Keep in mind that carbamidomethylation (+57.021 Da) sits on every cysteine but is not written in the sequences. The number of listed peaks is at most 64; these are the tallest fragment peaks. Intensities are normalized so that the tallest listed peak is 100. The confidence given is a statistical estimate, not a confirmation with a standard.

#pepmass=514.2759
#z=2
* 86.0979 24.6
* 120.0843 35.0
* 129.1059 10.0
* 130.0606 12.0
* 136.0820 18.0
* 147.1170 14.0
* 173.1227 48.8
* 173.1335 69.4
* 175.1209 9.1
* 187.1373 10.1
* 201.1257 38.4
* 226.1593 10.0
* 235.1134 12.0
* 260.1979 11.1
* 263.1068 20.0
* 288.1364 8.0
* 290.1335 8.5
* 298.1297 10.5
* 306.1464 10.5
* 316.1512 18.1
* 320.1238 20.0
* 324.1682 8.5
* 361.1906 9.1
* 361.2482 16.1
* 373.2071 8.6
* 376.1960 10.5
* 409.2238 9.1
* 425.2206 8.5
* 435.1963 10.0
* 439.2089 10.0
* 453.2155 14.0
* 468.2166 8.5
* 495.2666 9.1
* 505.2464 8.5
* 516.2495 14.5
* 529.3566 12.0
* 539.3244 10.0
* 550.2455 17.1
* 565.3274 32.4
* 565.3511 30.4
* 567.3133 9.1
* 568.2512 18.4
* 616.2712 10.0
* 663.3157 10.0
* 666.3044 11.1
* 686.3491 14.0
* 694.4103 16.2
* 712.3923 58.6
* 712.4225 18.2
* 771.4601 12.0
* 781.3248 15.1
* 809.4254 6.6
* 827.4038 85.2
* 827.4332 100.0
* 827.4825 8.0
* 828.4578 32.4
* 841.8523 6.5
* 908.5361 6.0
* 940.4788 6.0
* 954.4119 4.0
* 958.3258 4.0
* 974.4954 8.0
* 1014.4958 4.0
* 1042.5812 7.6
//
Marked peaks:
260.1979 → y2 +IK
361.2482 → y3 +T
565.3274 → y5 +GF
712.3923 → y6 +F
827.4332 → y7 +D
201.1257 → b2 +SL
316.1512 → b3 +D
809.4254 → y7-H2O
288.1364 → int(GFT-H2O)
306.1464 → int(GFT)
320.1238 → int(DFG)
453.2155 → int(FGFT)
86.0979 → immonium L/I
Sequence: SLDFGFTIK, confident, 99%
Elemental formula: C49H74N10O14; Calculated monoisotopic mass: 1026.5386 Da; Mass error: -1.3 ppm; Matched intensity: 32%; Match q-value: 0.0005; From protein: LIM domain only protein 7 (LMO7, Q8WWI1); Protein's organism: Homo sapiens; Measured neutral mass: 1026.537 Da; Order not shown by the fragments: S1-L2, G5-F6, I8-K9

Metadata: Sampled organism(s): Homo sapiens. Enzyme used for proteolysis: trypsin. Analysis was carried out on TripleTOF 5600.